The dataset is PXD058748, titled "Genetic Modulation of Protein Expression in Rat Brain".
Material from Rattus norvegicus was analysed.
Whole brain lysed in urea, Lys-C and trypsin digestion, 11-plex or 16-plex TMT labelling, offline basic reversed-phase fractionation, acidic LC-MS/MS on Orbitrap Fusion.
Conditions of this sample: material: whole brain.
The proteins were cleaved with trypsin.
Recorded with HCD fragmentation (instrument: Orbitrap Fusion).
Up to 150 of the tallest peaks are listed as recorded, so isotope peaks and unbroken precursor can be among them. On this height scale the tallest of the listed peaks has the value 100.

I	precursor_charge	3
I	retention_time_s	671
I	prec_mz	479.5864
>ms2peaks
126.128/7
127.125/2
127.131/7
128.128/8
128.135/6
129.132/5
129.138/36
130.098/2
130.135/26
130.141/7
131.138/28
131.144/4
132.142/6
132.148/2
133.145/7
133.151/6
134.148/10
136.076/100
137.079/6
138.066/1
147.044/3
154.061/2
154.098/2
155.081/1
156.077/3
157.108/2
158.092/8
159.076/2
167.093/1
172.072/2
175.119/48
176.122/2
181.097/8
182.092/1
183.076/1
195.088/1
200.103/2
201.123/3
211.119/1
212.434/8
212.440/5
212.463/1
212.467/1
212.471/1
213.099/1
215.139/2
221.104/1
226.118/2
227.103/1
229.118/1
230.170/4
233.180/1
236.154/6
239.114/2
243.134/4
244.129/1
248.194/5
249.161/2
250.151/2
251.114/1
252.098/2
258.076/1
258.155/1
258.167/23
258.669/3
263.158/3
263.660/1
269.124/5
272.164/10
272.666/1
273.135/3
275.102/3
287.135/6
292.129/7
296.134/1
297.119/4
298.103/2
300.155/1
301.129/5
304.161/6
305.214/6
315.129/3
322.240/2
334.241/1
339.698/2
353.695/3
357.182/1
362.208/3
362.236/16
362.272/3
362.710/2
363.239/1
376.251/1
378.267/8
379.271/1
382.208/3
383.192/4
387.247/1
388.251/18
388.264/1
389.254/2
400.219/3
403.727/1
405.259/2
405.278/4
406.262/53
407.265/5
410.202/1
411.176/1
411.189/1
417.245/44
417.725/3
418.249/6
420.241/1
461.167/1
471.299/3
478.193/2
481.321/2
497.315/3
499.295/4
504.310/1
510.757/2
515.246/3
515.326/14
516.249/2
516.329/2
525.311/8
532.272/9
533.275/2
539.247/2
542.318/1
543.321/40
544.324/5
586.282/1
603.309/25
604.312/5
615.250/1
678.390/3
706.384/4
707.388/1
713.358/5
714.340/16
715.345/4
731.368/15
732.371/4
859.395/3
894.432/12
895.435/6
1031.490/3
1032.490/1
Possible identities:
- (tmtpro)-THYQADIER	almost certain
PTMs: a TMTpro tag on the N-terminus | Formula: C56[13C]7H98N16[15N]2O20 | Precursor mass error: -0.5 ppm | Intensity explained: 77% | Bonds covered: 8 of 8 | Protein: Fatty acid CoA ligase Acsl3 (Acsl3, Q63151) | Location: 707-715 | Protein's organism: Rattus norvegicus | Observed mass: 1435.737 Da | Residues whose order the peaks leave open: none
Annotated peaks:
- 126.128: reporter
- 127.125: reporter
- 127.131: reporter
- 128.128: reporter
- 128.135: reporter
- 129.132: reporter
- 129.138: reporter
- 130.135: reporter
- 130.141: reporter
- 131.138: reporter
- 131.144: reporter
- 132.142: reporter
- 132.148: reporter
- 133.145: reporter
- 133.151: reporter
- 134.148: reporter
- 136.076: Imm-Y
- 137.079: Imm-Y M+1
- 157.108: y1-H2O
- 158.092: y1-NH3
- 175.119: y1
- 176.122: y1 M+1
- 200.103: internal QA
- 201.123: internal DI-CO
- 215.139: internal IE-CO
- 229.118: internal DI
- 243.134: internal IE
- 263.158: b2-H2O²⁺
- 263.660: b2-H2O²⁺ M+1
- 272.164: b2²⁺
- 272.666: b2²⁺ M+1
- 273.135: internal HY-CO
- 287.135: y2-NH3
- 292.129: internal YQ
- 300.155: internal ADI
- 301.129: internal HY
- 304.161: y2
- 305.214: whole tag
- 315.129: internal QAD
- 353.695: b3²⁺
- 357.182: y6-H2O²⁺
- 378.267: a1
- 379.271: a1 M+1
- 400.219: y3-NH3
- 406.262: b1
- 407.265: b1 M+1
- 417.245: y3
- 417.725: b4²⁺
- 418.249: y3 M+1
- 478.193: internal YQAD
- 510.757: b6²⁺
- 515.246: y4-NH3
- 515.326: a2
- 516.249: y4-NH3 M+1
- 516.329: a2 M+1
- 525.311: b2-H2O
- 532.272: y4
- 533.275: y4 M+1
- 543.321: b2
- 544.324: b2 M+1
- 586.282: y5-NH3
- 603.309: y5
- 604.312: y5 M+1
- 678.390: a3
- 706.384: b3
- 707.388: b3 M+1
- 713.358: y6-H2O
- 714.340: y6-NH3
- 715.345: y6-NH3 M+1
- 731.368: y6
- 732.371: y6 M+1
- 894.432: y7
- 895.435: y7 M+1
- 1031.490: y8
- 1032.490: y8 M+1